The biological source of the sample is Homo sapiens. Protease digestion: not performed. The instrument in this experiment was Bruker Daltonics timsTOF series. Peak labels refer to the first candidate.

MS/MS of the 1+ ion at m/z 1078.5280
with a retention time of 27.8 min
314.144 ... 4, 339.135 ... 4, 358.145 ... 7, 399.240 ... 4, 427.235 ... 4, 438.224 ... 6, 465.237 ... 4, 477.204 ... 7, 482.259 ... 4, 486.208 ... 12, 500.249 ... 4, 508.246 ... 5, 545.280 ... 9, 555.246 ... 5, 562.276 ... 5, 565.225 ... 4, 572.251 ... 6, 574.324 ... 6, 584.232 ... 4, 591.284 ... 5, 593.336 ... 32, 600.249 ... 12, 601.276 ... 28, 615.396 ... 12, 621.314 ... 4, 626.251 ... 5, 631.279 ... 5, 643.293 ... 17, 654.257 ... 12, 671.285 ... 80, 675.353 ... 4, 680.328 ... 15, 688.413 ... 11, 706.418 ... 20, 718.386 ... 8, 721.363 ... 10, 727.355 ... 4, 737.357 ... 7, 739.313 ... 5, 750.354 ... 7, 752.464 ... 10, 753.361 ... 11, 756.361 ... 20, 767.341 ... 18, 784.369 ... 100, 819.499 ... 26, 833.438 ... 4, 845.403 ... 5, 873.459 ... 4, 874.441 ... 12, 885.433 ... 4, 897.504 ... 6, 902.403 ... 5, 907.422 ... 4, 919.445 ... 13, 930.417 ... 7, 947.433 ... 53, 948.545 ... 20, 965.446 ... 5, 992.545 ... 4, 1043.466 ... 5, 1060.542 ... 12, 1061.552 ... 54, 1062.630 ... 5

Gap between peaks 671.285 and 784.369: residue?
The gap amounts to 113.084; the matching residue is leucine or isoleucine (L/I) at residue mass 113.084.

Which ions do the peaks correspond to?
358.145 b3
486.208 b4
600.249 b5
671.285 b6
784.369 b7
947.433 b8
654.257 b6-NH3
767.341 b7-NH3
930.417 b8-NH3
572.251 a5
643.293 a6
919.445 a8
314.144 internal QNA
477.204 internal YQNA

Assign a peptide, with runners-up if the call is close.
GHYQNALYL, probability 99%

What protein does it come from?
Coatomer subunit alpha (COPA, P53621), residues 731 to 739.